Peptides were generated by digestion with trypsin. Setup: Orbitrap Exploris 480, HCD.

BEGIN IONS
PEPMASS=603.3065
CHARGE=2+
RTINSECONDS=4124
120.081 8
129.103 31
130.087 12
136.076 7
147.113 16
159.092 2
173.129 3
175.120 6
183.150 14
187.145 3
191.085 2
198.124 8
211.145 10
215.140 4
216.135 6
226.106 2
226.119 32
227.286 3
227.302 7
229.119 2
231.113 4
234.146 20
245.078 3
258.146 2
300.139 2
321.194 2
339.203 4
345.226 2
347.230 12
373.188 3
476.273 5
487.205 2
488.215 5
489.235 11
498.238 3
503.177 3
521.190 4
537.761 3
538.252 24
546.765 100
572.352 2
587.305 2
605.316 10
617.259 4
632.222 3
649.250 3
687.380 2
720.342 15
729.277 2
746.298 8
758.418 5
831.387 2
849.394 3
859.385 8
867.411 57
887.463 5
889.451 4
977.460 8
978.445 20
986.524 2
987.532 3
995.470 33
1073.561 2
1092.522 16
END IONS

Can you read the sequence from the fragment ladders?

The neutral mass of the precursor (m/z 603.3065, 2+) is 1204.598 Da.

y ladder as read from the C-terminus, with water plus a proton (19.018) as the base:
y1 147.113: +128.095 = K
y2 234.146: +87.033 = S
y3 347.230: +113.084 = L/I
y4 476.273: +129.043 = E
y5 605.316: +129.043 = E
y6 720.342: +115.026 = D
y7 867.411: +147.069 = F
y8 995.470: +128.059 = Q
y9 1092.522: +97.052 = P
Gap from the last y ion to MH+: 113.08 = L/I

Stepping through the b ions from the N-terminus, beginning from a proton (1.007):
b2 211.145: +210.138 = tentatively L/I + P, order unknown
b3 339.203: +128.058 = Q
b ion 859.385: +520.182 = a gap of unknown composition
MH+ less water exceeds the last b ion by 328.21, corresponding to a gap of unknown composition

The matching sequence is LPQFDEELSK, which has a calculated mass of 1204.598 Da. Telling L from I takes more than these masses.

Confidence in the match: secure
Interpreted peaks:
120.08 → immonium F
129.10 → y1-H2O+
130.09 → y1-NH3+
147.11 → y1+
183.15 → a2+
198.12 → int(PQ-CO)
211.15 → b2+
216.14 → y2-H2O+
226.12 → int(PQ)
234.15 → y2+
245.08 → int(DE)
321.19 → b3-H2O+
339.20 → b3+
347.23 → y3+
373.19 → int(PQF)
476.27 → y4+
487.21 → int(DEEL)
488.22 → int(PQFD)
489.24 → y8-H2O++
498.24 → y8++
521.19 → int(FDEE)
537.76 → y9-H2O++
538.25 → y9-NH3++
546.77 → y9++
587.31 → y5-H2O+
605.32 → y5+
617.26 → int(PQFDE)
720.34 → y6+
746.30 → int(PQFDEE)
831.39 → a7+
849.39 → y7-H2O+
859.39 → b7+
867.41 → y7+
977.46 → y8-H2O+
978.45 → y8-NH3+
995.47 → y8+
1092.52 → y9+